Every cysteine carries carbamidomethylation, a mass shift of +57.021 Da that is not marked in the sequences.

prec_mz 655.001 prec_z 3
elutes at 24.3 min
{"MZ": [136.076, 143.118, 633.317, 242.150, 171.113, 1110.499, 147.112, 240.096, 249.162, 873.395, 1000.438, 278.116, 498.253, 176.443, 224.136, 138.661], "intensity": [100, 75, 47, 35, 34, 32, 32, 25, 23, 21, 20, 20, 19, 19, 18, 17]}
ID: AVAAYNALTAQQQTQQEK (confidence 60%); or none of these (confidence 40%)
Labelled peaks: 136.076 Y immonium; 143.118 a(2); 633.317 y(5); 242.150 b(3); 171.113 b(2); 147.112 y(1); 278.116 int YN; 224.136 b(3)-H2O

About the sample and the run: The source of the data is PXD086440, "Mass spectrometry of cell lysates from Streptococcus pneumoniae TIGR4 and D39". Species in the dataset: Streptococcus pneumoniae TIGR4 and Streptococcus pneumoniae D39. Cell lysates of Streptococcus pneumoniae strains TIGR4, a TIGR4 prp deletion mutant and D39 were fractionated by size-exclusion chromatography to identify an unknown protease. Protein bands from SDS-PAGE of the collected fractions were excised and identified by LC-MS/MS. Digestion of the proteins employed trypsin. Tandem mass spectra were obtained on Q Exactive HF.